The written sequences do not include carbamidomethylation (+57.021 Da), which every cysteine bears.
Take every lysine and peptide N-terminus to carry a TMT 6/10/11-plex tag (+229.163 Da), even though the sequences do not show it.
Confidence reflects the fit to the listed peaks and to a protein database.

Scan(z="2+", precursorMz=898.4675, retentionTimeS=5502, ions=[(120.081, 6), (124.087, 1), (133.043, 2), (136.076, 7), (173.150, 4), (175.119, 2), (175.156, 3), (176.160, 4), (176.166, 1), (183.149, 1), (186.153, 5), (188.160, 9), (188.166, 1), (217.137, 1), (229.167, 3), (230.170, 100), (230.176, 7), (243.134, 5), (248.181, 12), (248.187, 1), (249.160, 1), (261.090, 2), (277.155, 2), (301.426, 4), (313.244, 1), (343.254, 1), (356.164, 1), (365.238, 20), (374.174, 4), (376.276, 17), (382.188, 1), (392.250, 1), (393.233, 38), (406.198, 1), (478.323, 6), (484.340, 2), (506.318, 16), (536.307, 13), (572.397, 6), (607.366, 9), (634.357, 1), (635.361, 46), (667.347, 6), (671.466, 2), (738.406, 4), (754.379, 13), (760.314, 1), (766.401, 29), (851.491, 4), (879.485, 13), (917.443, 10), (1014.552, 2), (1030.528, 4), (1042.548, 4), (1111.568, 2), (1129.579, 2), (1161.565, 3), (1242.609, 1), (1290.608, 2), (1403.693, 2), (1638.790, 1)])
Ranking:
- YLEMIYSMCK: almost certain, 99%
Explained intensity: 82%; Bond coverage: 9 of 9; Protein's organism: Mus musculus; Order not fixed by the main ion series: none
Fragment assignments: 230.170: tag ion | 635.361: b3 | 393.233: b1 | 766.401: b4 | 365.238: a1 | 376.276: y1 | 506.318: b2 | 536.307: y2 | 754.379: y4 | 879.485: b5 | 917.443: y5 | 607.366: a3 | 136.076: imm. Y | 667.347: y3 | 478.323: a2 | 243.134: LE internal | 1030.528: y6 | 1042.548: b6 | 738.406: a4 | 851.491: a5 | 374.174: LEM internal | 1161.565: y7 | 133.043: imm. C(cam) | 1129.579: b7 | 1290.608: y8 | 277.155: IY internal | 1111.568: b7-H2O | 261.090: EM internal | 1014.552: a6 | 1403.693: y9 | 249.160: IY-CO internal | 356.164: LEM-H2O internal | 1242.609: b8-H2O

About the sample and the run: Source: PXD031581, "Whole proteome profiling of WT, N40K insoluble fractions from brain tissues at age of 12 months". Origin (species): Mus musculus. The sample: run type: fraction series; material: hippocampus; time: 12 months of age; extract: RIPA-insoluble fraction (8 M urea, 2% SDS); tmt mix: wild type and N40K transgenic; fraction: 33. Digested with trypsin. Instrument: Q Exactive HF; fragmentation: HCD.